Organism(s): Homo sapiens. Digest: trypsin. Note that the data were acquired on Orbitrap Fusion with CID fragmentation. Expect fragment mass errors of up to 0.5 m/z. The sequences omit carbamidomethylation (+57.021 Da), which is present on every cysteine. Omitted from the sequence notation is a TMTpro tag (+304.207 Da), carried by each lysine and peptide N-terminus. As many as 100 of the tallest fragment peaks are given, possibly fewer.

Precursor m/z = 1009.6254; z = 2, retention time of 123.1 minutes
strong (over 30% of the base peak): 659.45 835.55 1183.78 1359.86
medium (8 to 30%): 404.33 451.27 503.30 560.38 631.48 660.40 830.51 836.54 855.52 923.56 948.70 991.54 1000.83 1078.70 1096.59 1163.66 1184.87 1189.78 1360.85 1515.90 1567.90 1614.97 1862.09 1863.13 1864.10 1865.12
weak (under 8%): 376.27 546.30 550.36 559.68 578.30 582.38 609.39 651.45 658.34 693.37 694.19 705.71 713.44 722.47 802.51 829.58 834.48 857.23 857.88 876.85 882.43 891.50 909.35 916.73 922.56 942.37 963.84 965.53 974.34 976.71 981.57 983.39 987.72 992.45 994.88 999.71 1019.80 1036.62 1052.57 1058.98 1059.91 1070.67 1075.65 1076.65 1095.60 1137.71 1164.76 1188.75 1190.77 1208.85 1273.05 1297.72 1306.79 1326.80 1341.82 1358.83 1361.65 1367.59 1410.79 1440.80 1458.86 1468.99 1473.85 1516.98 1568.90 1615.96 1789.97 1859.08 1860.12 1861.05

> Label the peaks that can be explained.
376.27 (a1), 404.33 (b1), 451.27 (y1), 503.30 (b2), 550.36 (y2), 560.38 (b3), 582.38 (y9++), 631.48 (a4), 651.45 (y3), 659.45 (b4), 660.40 (b4 isotope), 835.55 (y5), 836.54 (y5 isotope), 855.52 (b6), 948.70 (y6), 981.57 (b8-H2O), 999.71 (b8), 1000.83 (precursor-H2O++), 1052.57 (b9-H2O), 1070.67 (b9), 1163.66 (y9), 1164.76 (y9 isotope), 1183.78 (b10), 1184.87 (b10 isotope), 1341.82 (y11-H2O), 1359.86 (y11), 1360.85 (y11 isotope), 1458.86 (y12), 1468.99 (b13), 1515.90 (y13), 1516.98 (y13 isotope), 1567.90 (b14), 1568.90 (b14 isotope), 1614.97 (y14), 1615.96 (y14 isotope)

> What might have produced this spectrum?
VVGVPVGSALPSTVK [high, 99%]

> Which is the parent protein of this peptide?
YEATS domain-containing protein 2 (YEATS2, Q9ULM3), residues 650 to 664.